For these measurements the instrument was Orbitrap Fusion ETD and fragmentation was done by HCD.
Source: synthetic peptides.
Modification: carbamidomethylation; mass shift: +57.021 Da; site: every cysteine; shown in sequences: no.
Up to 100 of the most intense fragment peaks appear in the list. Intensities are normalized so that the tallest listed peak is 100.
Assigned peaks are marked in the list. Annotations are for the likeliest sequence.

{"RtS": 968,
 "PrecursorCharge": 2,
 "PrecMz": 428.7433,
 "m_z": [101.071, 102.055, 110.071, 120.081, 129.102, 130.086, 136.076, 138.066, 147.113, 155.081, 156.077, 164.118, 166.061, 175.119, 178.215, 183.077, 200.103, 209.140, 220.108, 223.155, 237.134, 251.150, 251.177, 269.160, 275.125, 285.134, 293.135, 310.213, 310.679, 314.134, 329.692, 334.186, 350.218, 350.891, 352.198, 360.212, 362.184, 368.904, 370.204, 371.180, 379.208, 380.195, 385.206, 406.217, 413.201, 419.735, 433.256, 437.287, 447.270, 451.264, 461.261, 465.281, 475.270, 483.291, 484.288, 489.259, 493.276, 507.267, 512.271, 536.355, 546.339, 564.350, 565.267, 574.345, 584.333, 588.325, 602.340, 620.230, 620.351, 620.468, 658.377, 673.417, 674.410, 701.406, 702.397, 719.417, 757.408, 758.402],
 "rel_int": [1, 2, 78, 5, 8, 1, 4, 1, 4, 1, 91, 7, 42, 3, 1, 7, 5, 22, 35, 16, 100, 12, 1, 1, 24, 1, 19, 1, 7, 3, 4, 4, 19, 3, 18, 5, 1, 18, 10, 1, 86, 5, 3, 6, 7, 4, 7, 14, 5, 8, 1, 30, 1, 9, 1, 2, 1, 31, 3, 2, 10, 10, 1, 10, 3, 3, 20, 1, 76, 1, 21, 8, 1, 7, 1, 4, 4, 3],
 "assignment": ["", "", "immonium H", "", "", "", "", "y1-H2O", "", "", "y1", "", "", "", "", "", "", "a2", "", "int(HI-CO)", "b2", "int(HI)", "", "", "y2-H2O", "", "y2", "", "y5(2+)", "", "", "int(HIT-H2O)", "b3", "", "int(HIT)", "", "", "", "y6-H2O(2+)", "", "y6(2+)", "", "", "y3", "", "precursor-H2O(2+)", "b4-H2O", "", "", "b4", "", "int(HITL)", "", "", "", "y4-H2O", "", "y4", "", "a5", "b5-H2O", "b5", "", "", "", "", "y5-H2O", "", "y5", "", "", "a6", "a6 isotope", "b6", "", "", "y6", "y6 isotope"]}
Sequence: VHITLHH (0.99)
Modifications: none
Monoisotopic mass: 855.4715 Da
Intensity explained: 74%
Cleavages seen: 6 of 6
Observed mass: 855.472 Da